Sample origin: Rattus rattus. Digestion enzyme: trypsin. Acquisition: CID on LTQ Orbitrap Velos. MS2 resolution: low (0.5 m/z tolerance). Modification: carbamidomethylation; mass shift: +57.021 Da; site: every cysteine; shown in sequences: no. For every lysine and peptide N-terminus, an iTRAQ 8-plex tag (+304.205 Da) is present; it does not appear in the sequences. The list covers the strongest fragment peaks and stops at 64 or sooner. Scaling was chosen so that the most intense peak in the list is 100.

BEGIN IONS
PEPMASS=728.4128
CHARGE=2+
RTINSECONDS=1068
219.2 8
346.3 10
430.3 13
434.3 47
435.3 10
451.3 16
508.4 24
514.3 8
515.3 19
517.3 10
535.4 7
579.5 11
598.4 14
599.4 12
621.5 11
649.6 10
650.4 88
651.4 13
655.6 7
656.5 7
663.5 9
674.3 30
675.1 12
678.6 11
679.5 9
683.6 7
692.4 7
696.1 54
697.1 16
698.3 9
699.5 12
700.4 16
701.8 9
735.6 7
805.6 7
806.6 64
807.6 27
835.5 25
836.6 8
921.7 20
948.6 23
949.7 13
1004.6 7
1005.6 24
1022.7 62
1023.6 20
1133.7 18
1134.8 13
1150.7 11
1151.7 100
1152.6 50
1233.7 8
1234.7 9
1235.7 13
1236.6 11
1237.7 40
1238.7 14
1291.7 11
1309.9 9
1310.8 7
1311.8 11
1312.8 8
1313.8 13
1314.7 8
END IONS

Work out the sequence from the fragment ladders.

The 2+ precursor at m/z 728.4128 corresponds to a neutral mass of 1454.811 Da.

With water plus a proton (19.018) as the starting point, the y ladder from the C-terminus reads:
y1 451.3: +432.3 = K(+304.21)
y2 508.4: +57.1 = G
y3 621.5: +113.1 = L/I
y4 735.6: +114.1 = N
y5 806.6: +71.0 = A
y6 921.7: +115.1 = D
y7 1022.7: +101.0 = T
Between the last y ion and the whole peptide (MH+): 433.1 = E with the terminal +304.21

b ions: N-terminus first, starting mass one proton (1.007):
b1 434.3: +433.3 = E with the terminal +304.21
b2 535.4: +101.1 = T
b3 650.4: +115.0 = D
b5 835.5: +185.1 = a gap that may be A + N, or G + Q (this step gives no order)
b6 948.6: +113.1 = L/I
b7 1005.6: +57.0 = G
Mass difference, last b ion to MH+ minus H2O: 432.2 = K(+304.21)

The spectrum is assigned to ETDANLGK, calculated mass 1454.819 Da. Caveat: nothing in these steps tells L from I.

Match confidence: 0.99
Fragment annotation: 434.3: b1+, 435.3: b1+ isotope, 451.3: y1+, 508.4: y2+, 517.3: b2-H2O+, 535.4: b2+, 621.5: y3+, 650.4: b3+, 651.4: b3+ isotope, 735.6: y4+, 806.6: y5+, 807.6: y5+ isotope, 835.5: b5+, 836.6: b5+ isotope, 921.7: y6+, 948.6: b6+, 949.7: b6+ isotope, 1004.6: y7-H2O+, 1005.6: b7+, 1022.7: y7+, 1023.6: y7+ isotope